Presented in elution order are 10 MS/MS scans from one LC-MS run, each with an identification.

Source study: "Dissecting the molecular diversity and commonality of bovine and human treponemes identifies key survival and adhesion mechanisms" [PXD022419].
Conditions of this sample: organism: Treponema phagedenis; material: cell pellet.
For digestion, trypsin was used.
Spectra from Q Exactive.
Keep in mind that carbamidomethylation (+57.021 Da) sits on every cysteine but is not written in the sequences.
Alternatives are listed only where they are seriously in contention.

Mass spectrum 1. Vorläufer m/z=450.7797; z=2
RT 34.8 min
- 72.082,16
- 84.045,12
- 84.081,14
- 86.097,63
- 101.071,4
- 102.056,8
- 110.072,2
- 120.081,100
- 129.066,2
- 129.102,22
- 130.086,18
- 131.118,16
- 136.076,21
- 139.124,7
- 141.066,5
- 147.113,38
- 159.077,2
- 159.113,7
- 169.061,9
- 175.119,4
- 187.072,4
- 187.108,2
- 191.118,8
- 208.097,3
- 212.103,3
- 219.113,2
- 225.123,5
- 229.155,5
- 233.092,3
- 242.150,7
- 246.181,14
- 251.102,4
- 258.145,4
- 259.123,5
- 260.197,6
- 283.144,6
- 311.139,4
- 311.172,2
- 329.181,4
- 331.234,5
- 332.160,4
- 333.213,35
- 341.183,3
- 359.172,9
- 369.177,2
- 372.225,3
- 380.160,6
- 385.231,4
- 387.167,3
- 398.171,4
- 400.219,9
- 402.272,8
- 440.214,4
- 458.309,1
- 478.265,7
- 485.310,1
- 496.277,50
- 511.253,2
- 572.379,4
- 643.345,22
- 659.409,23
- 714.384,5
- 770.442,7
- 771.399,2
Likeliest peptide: LQSGIAALK
Probability correct: 99%
Mods: none
Calculated monoisotopic mass: 899.5440 Da
Share of listed intensity explained: 37%
Fragment matches: 147.113 = y1, 260.197 = y2, 331.234 = y3, 402.272 = y4, 572.379 = y6, 659.409 = y7, 242.150 = b2, 329.181 = b3, 129.102 = y1-18, 130.086 = y1-17, 770.442 = y8-17, 385.231 = y8-18^2, 225.123 = b2-17, 311.172 = b3-18, 369.177 = b4-17, 258.145 = internal-SGI, 84.045 = imm Q-17, 84.081 = imm K-17, 86.097 = imm L/I, 101.071 = imm Q
Likely co-fragmented peptide: EGAFYSVK/2 at m/z 450.73, with 187.072 = b2, 246.181 = y2, 333.213 = y3, 496.277 = y4, 643.345 = y5, 714.384 = y6, 771.399 = y7

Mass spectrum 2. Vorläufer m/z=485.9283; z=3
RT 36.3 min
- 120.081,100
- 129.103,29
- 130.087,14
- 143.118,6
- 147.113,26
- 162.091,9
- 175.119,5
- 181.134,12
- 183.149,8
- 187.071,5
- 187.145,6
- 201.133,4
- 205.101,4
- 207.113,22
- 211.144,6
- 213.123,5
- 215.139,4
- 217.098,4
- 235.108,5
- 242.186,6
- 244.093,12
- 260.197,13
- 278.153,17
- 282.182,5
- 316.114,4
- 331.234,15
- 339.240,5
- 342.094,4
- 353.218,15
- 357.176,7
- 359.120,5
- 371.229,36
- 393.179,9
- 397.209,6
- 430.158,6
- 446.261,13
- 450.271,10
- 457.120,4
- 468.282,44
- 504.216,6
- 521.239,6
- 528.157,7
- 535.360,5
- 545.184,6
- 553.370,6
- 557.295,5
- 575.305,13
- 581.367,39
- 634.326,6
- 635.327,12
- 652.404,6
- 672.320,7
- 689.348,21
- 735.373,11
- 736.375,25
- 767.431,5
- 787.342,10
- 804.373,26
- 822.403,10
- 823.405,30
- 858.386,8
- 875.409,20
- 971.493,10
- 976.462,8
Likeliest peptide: KLEPLADNEDALK
Probability correct: 99%
Mods: none
Calculated monoisotopic mass: 1454.7617 Da
Share of listed intensity explained: 54%
From protein: Alpha-1,4 glucan phosphorylase (glgP, A0A0B7H314)
Fragment matches: 147.113 = y1, 260.197 = y2, 331.234 = y3, 446.261 = y4, 575.305 = y5, 689.348 = y6, 804.373 = y7, 875.409 = y8, 242.186 = b2, 371.229 = b3, 468.282 = b4, 581.367 = b5, 652.404 = b6, 767.431 = b7, 129.103 = y1-18, 130.087 = y1-17, 557.295 = y5-18, 672.320 = y6-17, 787.342 = y7-17, 858.386 = y8-17, 353.218 = b3-18, 450.271 = b4-18, 282.182 = b5-18^2, 553.370 = a5, 183.149 = internal-PL-28, 187.071 = internal-AD, 211.144 = internal-PL, 244.093 = internal-NE, 316.114 = internal-EDA, 359.120 = internal-DNE, 397.209 = internal-PLAD, 430.158 = internal-ADNE
Likely co-fragmented peptide: FSTLQDMK/2 at m/z 485.24, with 235.108 = b2, 278.153 = y2, 393.179 = y3, 521.239 = y4, 634.326 = y5, 735.373 = y6, 822.403 = y7

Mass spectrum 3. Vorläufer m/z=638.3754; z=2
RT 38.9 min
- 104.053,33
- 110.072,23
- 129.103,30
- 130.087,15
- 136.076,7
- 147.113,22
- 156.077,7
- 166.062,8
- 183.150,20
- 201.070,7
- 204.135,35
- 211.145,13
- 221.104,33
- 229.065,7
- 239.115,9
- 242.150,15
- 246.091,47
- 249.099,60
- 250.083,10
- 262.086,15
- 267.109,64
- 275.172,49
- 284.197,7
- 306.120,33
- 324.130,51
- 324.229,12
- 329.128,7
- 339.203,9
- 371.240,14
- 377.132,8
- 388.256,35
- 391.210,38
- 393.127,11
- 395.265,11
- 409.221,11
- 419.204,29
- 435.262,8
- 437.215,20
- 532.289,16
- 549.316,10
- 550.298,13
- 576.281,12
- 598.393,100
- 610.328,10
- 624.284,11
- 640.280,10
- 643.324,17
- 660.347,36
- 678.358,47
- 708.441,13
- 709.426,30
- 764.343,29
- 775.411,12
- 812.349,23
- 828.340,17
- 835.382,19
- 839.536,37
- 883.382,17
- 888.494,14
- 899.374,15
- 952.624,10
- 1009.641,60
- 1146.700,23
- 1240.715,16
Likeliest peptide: EHGIIQPIIAGK
Probability correct: 99%
Mods: none
Calculated monoisotopic mass: 1274.7347 Da
Share of listed intensity explained: 67%
From protein: ParB/RepB/Spo0J family partition protein (parB, A0A0B7GWC7)
Fragment matches: 147.113 = y1, 204.135 = y2, 275.172 = y3, 388.256 = y4, 598.393 = y6, 839.536 = y8, 952.624 = y9, 1009.641 = y10, 1146.700 = y11, 267.109 = b2, 324.130 = b3, 437.215 = b4, 550.298 = b5, 678.358 = b6, 775.411 = b7, 888.494 = b8, 129.103 = y1-18, 130.087 = y1-17, 709.426 = y7-17, 249.099 = b2-18, 306.120 = b3-18, 419.204 = b4-18, 532.289 = b5-18, 660.347 = b6-18, 239.115 = a2, 409.221 = a4, 183.150 = internal-PI-28, 211.145 = internal-PI, 242.150 = internal-IQ, 284.197 = internal-GII, 324.229 = internal-PII, 339.203 = internal-IQP, 395.265 = internal-PIIA, 110.072 = imm H
Likely co-fragmented peptide: MNMAGMGSAMM(+15.99)K/2 at m/z 638.26, with 246.091 = b2, 377.132 = b3, 640.280 = y6, 828.340 = y8, 899.374 = y9

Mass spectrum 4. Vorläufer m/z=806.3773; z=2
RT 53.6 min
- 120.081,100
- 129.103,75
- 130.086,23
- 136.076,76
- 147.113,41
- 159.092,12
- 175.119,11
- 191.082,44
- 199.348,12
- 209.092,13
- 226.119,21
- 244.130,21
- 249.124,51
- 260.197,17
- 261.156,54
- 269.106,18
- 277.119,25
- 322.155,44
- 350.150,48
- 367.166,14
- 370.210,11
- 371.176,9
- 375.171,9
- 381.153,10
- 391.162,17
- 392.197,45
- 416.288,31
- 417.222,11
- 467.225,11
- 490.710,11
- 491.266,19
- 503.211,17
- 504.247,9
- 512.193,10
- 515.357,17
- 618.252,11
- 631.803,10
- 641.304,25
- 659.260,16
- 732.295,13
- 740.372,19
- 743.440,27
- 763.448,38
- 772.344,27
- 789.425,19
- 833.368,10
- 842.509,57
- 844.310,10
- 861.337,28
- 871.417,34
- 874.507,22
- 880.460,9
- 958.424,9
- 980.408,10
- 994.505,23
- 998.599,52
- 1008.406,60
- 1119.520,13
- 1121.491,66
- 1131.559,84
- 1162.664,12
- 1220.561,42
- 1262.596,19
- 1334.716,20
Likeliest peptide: YWMHNEFLVMNK
Probability correct: 99%
Mods: none
Calculated monoisotopic mass: 1610.7374 Da
Share of listed intensity explained: 63%
From protein: Cysteine--tRNA ligase (cysS, A0A0B7GS82)
Fragment matches: 147.113 = y1, 261.156 = y2, 392.197 = y3, 491.266 = y4, 880.460 = y7, 994.505 = y8, 1131.559 = y9, 1262.596 = y10, 631.803 = y10^2, 350.150 = b2, 618.252 = b4, 732.295 = b5, 861.337 = b6, 1008.406 = b7, 1121.491 = b8, 1220.561 = b9, 129.103 = y1-18, 130.086 = y1-17, 244.130 = y2-17, 375.171 = y3-17, 844.310 = b6-17, 322.155 = a2, 980.408 = a7, 249.124 = internal-EF-28, 269.106 = internal-MH, 277.119 = internal-EF, 381.153 = internal-HNE, 391.162 = internal-NEF, 504.247 = internal-NEFL, 512.193 = internal-MHNE, 120.081 = imm F, 136.076 = imm Y, 159.092 = imm W

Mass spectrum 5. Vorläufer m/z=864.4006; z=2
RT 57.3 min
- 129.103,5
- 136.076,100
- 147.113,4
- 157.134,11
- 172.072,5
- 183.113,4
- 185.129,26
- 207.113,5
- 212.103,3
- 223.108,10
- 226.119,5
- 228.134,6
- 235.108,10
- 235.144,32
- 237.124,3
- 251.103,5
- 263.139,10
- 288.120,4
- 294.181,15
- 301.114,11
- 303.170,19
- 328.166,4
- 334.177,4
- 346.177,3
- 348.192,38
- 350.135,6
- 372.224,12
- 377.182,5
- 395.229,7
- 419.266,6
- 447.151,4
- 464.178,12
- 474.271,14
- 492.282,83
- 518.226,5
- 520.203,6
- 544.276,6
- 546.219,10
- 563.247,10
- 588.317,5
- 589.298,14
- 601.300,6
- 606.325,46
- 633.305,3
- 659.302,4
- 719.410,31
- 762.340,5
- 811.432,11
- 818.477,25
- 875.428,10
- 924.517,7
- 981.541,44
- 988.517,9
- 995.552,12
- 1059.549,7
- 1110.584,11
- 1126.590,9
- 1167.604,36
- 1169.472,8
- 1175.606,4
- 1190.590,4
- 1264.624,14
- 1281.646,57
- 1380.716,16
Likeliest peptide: SYTDAMAILENM(+15.99)PQK
Probability correct: 98%
Mods: oxidation on M12
Calculated monoisotopic mass: 1726.7906 Da
Share of listed intensity explained: 24%
From protein: Large ribosomal subunit protein uL22 (rplV, A0A0B7H2S4)
Fragment matches: 147.113 = y1, 372.224 = y3, 633.305 = y5, 762.340 = y6, 875.428 = y7, 988.517 = y8, 1059.549 = y9, 1190.590 = y10, 251.103 = b2, 129.103 = y1-18, 811.432 = y7-64, 924.517 = y8-64, 995.552 = y9-64, 1126.590 = y10-64, 520.203 = b5-18, 223.108 = a2, 136.076 = imm Y
Likely co-fragmented peptide: IAYVNGEYVINPTFK/2 at m/z 864.45, with 185.129 = b2, 294.181 = y2, 348.192 = b3, 395.229 = y3, 492.282 = y4, 606.325 = y5, 719.410 = y6, 818.477 = y7, 981.541 = y8, 1110.584 = y9, 1167.604 = y10, 1281.646 = y11, 1380.716 = y12

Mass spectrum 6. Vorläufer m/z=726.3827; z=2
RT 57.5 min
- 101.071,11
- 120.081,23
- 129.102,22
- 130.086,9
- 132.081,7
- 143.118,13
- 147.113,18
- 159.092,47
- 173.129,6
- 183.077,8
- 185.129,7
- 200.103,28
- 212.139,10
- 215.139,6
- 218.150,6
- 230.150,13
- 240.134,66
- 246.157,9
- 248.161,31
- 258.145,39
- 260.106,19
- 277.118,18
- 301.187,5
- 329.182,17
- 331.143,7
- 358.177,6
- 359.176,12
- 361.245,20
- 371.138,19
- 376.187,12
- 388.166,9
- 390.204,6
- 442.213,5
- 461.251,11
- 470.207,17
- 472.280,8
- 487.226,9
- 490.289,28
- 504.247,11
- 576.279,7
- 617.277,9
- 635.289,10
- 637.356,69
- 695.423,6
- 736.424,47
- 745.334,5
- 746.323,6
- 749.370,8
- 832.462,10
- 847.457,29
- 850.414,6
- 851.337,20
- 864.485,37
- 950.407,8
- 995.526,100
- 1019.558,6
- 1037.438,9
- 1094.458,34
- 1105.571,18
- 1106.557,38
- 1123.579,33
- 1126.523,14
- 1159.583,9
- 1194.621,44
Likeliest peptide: GSIAQMQVFEITK
Probability correct: 99%
Mods: none
Calculated monoisotopic mass: 1450.7490 Da
Share of listed intensity explained: 72%
From protein: V-type ATP synthase alpha chain (atpA, A0A0B7GVM1)
Fragment matches: 147.113 = y1, 248.161 = y2, 361.245 = y3, 490.289 = y4, 637.356 = y5, 736.424 = y6, 864.485 = y7, 995.526 = y8, 1123.579 = y9, 1194.621 = y10, 258.145 = b3, 329.182 = b4, 129.102 = y1-18, 130.086 = y1-17, 472.280 = y4-18, 847.457 = y7-17, 1105.571 = y9-18, 1106.557 = y9-17, 240.134 = b3-18, 230.150 = a3, 301.187 = a4, 185.129 = internal-IA, 200.103 = internal-AQ, 215.139 = internal-IT, 260.106 = internal-QM, 277.118 = internal-FE, 331.143 = internal-AQM, 358.177 = internal-VFE-18, 359.176 = internal-MQV, 376.187 = internal-VFE, 388.166 = internal-QMQ, 390.204 = internal-FEI, 504.247 = internal-QVFE, 101.071 = imm Q, 120.081 = imm F

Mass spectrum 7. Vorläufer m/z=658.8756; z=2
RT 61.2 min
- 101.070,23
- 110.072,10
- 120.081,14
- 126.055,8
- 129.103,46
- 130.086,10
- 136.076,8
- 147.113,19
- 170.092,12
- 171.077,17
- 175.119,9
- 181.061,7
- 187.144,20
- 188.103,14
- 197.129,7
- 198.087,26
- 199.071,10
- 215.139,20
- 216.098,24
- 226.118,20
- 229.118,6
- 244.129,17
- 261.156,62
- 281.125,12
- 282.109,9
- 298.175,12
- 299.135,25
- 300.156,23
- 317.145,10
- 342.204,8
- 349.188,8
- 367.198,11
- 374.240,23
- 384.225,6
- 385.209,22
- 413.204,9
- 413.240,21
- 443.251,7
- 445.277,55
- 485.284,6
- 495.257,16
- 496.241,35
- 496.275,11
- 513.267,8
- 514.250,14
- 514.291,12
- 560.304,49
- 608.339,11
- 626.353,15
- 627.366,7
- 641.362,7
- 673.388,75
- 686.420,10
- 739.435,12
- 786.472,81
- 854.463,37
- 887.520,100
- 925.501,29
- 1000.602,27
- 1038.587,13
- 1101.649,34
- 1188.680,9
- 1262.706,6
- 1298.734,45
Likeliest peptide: QSTLTLLDALNK
Probability correct: 99%
Mods: none
Calculated monoisotopic mass: 1315.7347 Da
Share of listed intensity explained: 74%
From protein: SpoIIE family protein phosphatase (FUT82_07455, A0A0B7GYD6)
Fragment matches: 147.113 = y1, 261.156 = y2, 374.240 = y3, 445.277 = y4, 560.304 = y5, 673.388 = y6, 786.472 = y7, 887.520 = y8, 1000.602 = y9, 1101.649 = y10, 1188.680 = y11, 216.098 = b2, 317.145 = b3, 129.103 = y1-18, 130.086 = y1-17, 244.129 = y2-17, 198.087 = b2-18, 199.071 = b2-17, 299.135 = b3-18, 413.204 = b4-17, 513.267 = b5-18, 514.250 = b5-17, 626.353 = b6-18, 739.435 = b7-18, 854.463 = b8-18, 925.501 = b9-18, 1038.587 = b10-18, 101.070 = a1, 188.103 = a2, 187.144 = internal-TL-28, 197.129 = internal-TL-18, 215.139 = internal-TL, 229.118 = internal-LD, 300.156 = internal-LDA, 342.204 = internal-LLD, 413.240 = internal-LLDA, 443.251 = internal-TLLD

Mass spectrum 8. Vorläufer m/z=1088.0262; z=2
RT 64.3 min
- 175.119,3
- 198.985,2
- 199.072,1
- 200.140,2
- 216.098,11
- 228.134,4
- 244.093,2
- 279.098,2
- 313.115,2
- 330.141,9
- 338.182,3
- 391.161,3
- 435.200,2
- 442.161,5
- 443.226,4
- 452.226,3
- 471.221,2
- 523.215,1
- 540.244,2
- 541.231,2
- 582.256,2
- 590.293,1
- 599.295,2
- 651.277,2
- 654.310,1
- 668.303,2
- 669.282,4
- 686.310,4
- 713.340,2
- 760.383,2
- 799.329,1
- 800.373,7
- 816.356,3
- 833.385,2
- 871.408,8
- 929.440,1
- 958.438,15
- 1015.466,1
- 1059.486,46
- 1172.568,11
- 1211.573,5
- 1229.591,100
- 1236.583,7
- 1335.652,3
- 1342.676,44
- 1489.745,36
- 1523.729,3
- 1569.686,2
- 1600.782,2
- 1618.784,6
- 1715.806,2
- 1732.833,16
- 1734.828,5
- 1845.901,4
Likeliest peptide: SQNLNEFIGITSASNFNYR
Probability correct: 99%
Mods: none
Calculated monoisotopic mass: 2174.0392 Da
Share of listed intensity explained: 90%
Fragment matches: 175.119 = y1, 338.182 = y2, 452.226 = y3, 599.295 = y4, 713.340 = y5, 800.373 = y6, 871.408 = y7, 958.438 = y8, 1059.486 = y9, 1172.568 = y10, 1229.591 = y11, 1342.676 = y12, 1489.745 = y13, 1618.784 = y14, 1732.833 = y15, 1845.901 = y16, 216.098 = b2, 330.141 = b3, 443.226 = b4, 686.310 = b6, 833.385 = b7, 435.200 = y3-17, 1211.573 = y11-18, 1600.782 = y14-18, 1715.806 = y15-17, 199.072 = b2-17, 313.115 = b3-17, 540.244 = b5-17, 668.303 = b6-18, 669.282 = b6-17, 816.356 = b7-17, 929.440 = b8-17, 200.140 = internal-NL-28, 228.134 = internal-NL, 244.093 = internal-NE, 391.161 = internal-NEF, 471.221 = internal-NLNE

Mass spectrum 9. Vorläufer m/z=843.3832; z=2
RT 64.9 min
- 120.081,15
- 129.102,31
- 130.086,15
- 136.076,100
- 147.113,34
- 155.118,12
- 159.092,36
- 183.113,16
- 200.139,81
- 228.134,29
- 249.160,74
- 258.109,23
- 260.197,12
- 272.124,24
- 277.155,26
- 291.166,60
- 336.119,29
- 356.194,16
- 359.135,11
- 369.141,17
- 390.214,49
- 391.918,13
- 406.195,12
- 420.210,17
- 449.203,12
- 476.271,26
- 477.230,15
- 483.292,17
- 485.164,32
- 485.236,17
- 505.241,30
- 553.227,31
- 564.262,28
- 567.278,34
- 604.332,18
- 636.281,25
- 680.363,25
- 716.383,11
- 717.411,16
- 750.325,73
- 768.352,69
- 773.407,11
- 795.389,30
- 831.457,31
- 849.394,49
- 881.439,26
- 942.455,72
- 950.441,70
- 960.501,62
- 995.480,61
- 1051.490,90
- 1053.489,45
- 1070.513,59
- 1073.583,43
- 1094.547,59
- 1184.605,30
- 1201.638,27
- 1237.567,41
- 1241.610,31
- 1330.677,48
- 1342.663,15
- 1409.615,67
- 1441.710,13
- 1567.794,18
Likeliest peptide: EDSNGIQFDIFESGK
Probability correct: 99%
Mods: none
Calculated monoisotopic mass: 1684.7580 Da
Share of listed intensity explained: 22%
From protein: UDP-N-acetylmuramyl-tripeptide synthetase (murE, A0AAE6IR27)
Fragment matches: 147.113 = y1, 291.166 = y3, 420.210 = y4, 567.278 = y5, 680.363 = y6, 795.389 = y7, 942.455 = y8, 1070.513 = y9, 1441.710 = y13, 129.102 = y1-18, 130.086 = y1-17, 1053.489 = y9-17, 485.164 = b5-18, 120.081 = imm F
Likely co-fragmented peptide: NIQEQLENLQSELK/2 at m/z 843.44, with 228.134 = b2, 260.197 = y2, 356.194 = b3, 476.271 = y4, 485.236 = b4, 604.332 = y5, 717.411 = y6, 831.457 = y7, 960.501 = y8, 1073.583 = y9, 1201.638 = y10, 1330.677 = y11

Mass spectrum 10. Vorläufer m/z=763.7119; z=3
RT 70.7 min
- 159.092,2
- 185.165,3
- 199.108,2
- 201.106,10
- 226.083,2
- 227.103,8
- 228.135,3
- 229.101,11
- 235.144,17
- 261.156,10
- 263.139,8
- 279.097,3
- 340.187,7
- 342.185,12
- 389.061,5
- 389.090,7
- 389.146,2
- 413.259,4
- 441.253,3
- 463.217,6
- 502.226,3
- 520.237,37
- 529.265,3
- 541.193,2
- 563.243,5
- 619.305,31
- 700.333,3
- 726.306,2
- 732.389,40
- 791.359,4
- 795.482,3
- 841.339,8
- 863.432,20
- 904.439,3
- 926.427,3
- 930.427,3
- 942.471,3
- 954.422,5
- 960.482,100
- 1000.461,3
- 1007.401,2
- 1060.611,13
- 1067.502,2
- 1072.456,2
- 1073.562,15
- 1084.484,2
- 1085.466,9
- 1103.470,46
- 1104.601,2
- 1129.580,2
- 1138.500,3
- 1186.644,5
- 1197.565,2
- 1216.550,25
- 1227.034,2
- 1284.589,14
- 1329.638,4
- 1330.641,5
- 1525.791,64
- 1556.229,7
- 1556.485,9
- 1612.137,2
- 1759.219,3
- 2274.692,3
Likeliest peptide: VYYDFDGKDIIPMLVGSDGGK
Probability correct: 99%
Mods: none
Calculated monoisotopic mass: 2288.1035 Da
Share of listed intensity explained: 65%
From protein: V-type ATPase subunit (FUT82_06445, A0A0B7GVV1)
Fragment matches: 261.156 = y3, 463.217 = y5, 520.237 = y6, 619.305 = y7, 732.389 = y8, 863.432 = y9, 960.482 = y10, 1073.562 = y11, 1186.644 = y12, 263.139 = b2, 1103.470 = b9, 1216.550 = b10, 1329.638 = b11, 502.226 = y6-18, 942.471 = y10-18, 1085.466 = b9-18, 235.144 = a2, 201.106 = internal-PM-28, 229.101 = internal-PM, 279.097 = internal-YD, 342.185 = internal-IPM, 441.253 = internal-PMLV, 541.193 = internal-YDFD, 1330.641 = b11 iso1